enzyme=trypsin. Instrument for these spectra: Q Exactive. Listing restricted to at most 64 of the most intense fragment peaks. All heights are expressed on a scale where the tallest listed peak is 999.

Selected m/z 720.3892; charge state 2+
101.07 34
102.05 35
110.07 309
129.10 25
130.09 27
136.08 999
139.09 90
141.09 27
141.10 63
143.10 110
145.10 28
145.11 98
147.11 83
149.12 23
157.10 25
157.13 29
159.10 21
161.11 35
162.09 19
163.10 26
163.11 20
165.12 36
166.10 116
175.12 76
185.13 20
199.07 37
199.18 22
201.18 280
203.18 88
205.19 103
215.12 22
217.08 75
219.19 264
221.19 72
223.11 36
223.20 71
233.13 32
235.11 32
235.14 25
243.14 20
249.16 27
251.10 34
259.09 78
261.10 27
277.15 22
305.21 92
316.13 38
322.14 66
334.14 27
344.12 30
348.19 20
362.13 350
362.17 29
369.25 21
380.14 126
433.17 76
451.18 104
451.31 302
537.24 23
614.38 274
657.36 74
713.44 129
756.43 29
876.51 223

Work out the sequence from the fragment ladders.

The precursor has m/z 720.3892 and charge 2+, which gives a neutral mass of 1438.764 Da.

y ions read from the C-terminal end; the starting point is water plus a proton (19.018):
y1 451.31: +432.29 = K(+304.21)
y2 614.38: +163.07 = Y
y3 713.44: +99.06 = V
y4 876.51: +163.07 = Y
Step from the last y ion to MH+: 563.26 = a stretch of undetermined residues

b-ion ladder, read starting at the N-terminus, from a single proton (1.007):
b2 217.08: +216.07 = tentatively D + T, or E + S, order unknown
b3 380.14: +163.06 = Y
b4 451.18: +71.04 = A

The complement of y 876.51 lies 113.09 from b 451.18: L/I

Combined: <gap 216.07>YALYVYK[iTRAQ8plex]. These steps give only the mass of each gap. Mass does not tell L from I, so L stands for either.

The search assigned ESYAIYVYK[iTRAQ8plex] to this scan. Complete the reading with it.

216.07 = ES (calculated 216.075)
Its calculated mass is 1438.765 Da, and the precursor gives 1438.764.

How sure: 0.99
Assigned peaks: a1 = 102.05 | immonium Y = 136.08 | internal AI-CO = 157.13 | internal AI = 185.13 | b2-H2O = 199.07 | b2 = 217.08 | internal SY-CO = 223.11 | internal YA = 235.11 | internal IY-CO = 249.16 | internal SY = 251.10 | internal IY = 277.15 | intact tag = 305.21 | internal SYA = 322.14 | internal YAI = 348.19 | b3-H2O = 362.13 | b3 = 380.14 | b4-H2O = 433.17 | b4 = 451.18 | y1 = 451.31 | y2 = 614.38 | y3 = 713.44 | y4 = 876.51